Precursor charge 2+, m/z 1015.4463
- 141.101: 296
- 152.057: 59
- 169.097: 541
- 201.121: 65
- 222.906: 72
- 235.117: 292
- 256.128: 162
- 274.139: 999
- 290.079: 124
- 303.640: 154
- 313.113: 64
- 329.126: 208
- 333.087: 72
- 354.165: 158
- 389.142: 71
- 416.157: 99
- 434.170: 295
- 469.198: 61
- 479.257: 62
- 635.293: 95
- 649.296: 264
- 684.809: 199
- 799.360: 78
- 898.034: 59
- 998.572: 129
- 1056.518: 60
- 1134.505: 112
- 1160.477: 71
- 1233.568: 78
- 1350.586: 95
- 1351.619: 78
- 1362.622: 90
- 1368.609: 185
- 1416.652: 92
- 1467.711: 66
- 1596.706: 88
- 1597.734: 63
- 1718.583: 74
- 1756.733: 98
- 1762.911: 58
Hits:
#1 HPHDIIDDIN[Ammonia-loss]SGAVEC[Carbamidomethyl]PAS 35%
Measured neutral mass: 2028.878 Da
Identified fragments:
- 141.101: 296 <int(PA-CO)>
- 152.057: 59 <unknown>
- 169.097: 541 <int(PA)>
- 201.121: 65 <unknown>
- 222.906: 72 <unknown>
- 235.117: 292 <b2>
- 256.128: 162 <y3-H2O>
- 274.139: 999 <y3>
- 290.079: 124 <int(EC[Carbamidomethyl])>
- 303.640: 154 <unknown>
- 313.113: 64 <int(N[Ammonia-loss]SGA)>
- 329.126: 208 <int(C[Carbamidomethyl]PA)>
- 333.087: 72 <unknown>
- 354.165: 158 <b3-H2O>
- 389.142: 71 <unknown>
- 416.157: 99 <y4-H2O>
- 434.170: 295 <y4>
- 469.198: 61 <b4-H2O>
- 479.257: 62 <int(HDII)>
- 635.293: 95 <unknown>
- 649.296: 264 <b12++>
- 684.809: 199 <b13++>
- 799.360: 78 <unknown>
- 898.034: 59 <unknown>
- 998.572: 129 <unknown>
- 1056.518: 60 <b9>
- 1134.505: 112 <unknown>
- 1160.477: 71 <unknown>
- 1233.568: 78 <unknown>
- 1350.586: 95 <b13-H2O>
- 1351.619: 78 <unknown>
- 1362.622: 90 <unknown>
- 1368.609: 185 <b13>
- 1416.652: 92 <unknown>
- 1467.711: 66 <b14>
- 1596.706: 88 <b15>
- 1597.734: 63 <unknown>
- 1718.583: 74 <unknown>
- 1756.733: 98 <b16>
- 1762.911: 58 <unknown>

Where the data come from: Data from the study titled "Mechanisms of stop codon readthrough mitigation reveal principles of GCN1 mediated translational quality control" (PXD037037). Species in the dataset: Caenorhabditis elegans and Homo sapiens. The proteins underwent trypsin digestion. Instrument used: Q Exactive HF. Fragmentation used: HCD.